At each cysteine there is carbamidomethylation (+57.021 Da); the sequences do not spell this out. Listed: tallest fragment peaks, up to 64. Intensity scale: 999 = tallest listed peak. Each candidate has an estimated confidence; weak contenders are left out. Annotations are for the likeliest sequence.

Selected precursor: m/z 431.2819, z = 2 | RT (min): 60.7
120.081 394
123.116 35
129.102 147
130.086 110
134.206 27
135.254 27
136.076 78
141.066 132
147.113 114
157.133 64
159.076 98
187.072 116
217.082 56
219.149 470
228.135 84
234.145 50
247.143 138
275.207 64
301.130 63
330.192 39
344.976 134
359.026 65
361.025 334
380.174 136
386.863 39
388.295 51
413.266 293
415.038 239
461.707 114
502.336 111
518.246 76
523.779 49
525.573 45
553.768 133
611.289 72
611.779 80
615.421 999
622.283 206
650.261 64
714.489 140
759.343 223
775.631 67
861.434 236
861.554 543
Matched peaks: y1 +K (147.113); y2 +K (275.207); y3 +L (388.295); y4 +N (502.336); y5 +I (615.421); y6 +V (714.489); b2 +FV (247.143); y1-H2O (129.102); y1-NH3 (130.086); a2 (219.149); p (861.554); imm F (120.081)
Best hit: FVINLKK (99%)
Modified residues: none
Precursor mass error: +1.0 ppm
Bonds covered: 6 of 6
Neutral mass: 860.549 Da
Order taken from the database: none

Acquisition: The sample was obtained from Salmonella enterica subsp. enterica serovar Typhimurium str. 14028S. Enzymatic digestion was performed using trypsin. MS used: Q Exactive.